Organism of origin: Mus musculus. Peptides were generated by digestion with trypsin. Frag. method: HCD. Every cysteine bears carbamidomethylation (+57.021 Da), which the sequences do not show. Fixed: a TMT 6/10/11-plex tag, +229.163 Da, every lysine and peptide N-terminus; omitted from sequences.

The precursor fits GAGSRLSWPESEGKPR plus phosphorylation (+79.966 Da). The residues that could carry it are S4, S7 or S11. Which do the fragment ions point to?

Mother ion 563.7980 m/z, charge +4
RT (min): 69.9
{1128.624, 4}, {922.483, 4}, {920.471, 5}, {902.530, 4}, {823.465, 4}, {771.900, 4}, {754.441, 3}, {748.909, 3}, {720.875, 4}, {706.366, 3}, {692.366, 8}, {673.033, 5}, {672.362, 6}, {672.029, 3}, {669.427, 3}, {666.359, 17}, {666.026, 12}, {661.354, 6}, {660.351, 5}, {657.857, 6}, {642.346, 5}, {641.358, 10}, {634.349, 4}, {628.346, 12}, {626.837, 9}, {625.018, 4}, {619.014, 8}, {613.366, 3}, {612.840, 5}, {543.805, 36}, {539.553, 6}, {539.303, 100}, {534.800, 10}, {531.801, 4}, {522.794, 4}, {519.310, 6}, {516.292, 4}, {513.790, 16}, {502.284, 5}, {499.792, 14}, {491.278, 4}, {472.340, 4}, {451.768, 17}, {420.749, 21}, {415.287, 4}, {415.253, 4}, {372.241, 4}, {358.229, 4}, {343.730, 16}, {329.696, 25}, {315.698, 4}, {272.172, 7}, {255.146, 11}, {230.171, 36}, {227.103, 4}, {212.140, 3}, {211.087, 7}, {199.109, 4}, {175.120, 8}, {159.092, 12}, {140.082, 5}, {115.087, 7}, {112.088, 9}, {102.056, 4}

Compatible with b5(2+) at 329.696 and b4 at 502.284: S7. Not compatible: S4. When tested against y6(2+) at 451.768, y9(2+) at 657.857 and y8 at 1128.624, the placement at S7 holds and the placement at S11 does not. The site is S7: GAGSRLS[+79.9663]WPESEGKPR.

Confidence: 0.99
Fragment matches:
539.303 → precursor-H3PO4(4+)
230.171 → whole tag
329.696 → b5(2+)
420.749 → b7-H3PO4(2+)
451.768 → y6(2+)
343.730 → y4(2+)
513.790 → b8-H3PO4(2+)
159.092 → imm. W
255.146 → y2-NH3
641.358 → b5-NH3
626.837 → b10-H3PO4(2+)
112.088 → imm. R-NH3
175.120 → y1
692.366 → y10-H3PO4(2+)
272.172 → y2
539.553 → precursor-H3PO4(4+) 13C
657.857 → y9(2+)
502.284 → b4
1128.624 → y8
415.287 → internal GK
358.229 → b2
227.103 → internal PE
516.292 → y7(2+)
902.530 → y6
199.109 → internal PE-CO
415.253 → b3
102.056 → imm. E
669.427 → y4-NH3
748.909 → y11-H3PO4(2+)
754.441 → b6-NH3